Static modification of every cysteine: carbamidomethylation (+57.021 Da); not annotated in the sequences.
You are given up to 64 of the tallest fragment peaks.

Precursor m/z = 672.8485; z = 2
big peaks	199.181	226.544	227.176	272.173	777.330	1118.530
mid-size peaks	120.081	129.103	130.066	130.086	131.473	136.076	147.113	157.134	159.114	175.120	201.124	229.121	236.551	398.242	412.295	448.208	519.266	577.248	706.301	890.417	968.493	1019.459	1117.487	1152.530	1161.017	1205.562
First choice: LIVEIAEEGEDK (prob. 99%)
Mods: none | Theoretical neutral mass: 1343.6820 Da | Precursor error: +0.3 ppm | Matched intensity: 49% | Cleavages seen: 8 of 11 | Precursor neutral mass: 1343.682 Da | Order not fixed by the main ion series: G9-D11
Annotated peaks: y_1 at 147.113 | y_4 at 448.208 | y_5 at 577.248 | y_6 at 706.301 | y_7 at 777.330 | y_8 at 890.417 | y_9 at 1019.459 | y_10 at 1118.530 | b_2 at 227.176 | y_1-H2O at 129.103 | y_1-NH3 at 130.086 | a_2 at 199.181 | int. VE-CO at 201.124 | int. VE at 229.121

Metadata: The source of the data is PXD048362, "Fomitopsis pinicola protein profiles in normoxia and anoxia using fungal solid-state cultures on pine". Source organism: Fomitopsis pinicola. The protein sample was treated with trypsin for digestion. Mass spectrometer: Orbitrap Exploris 480.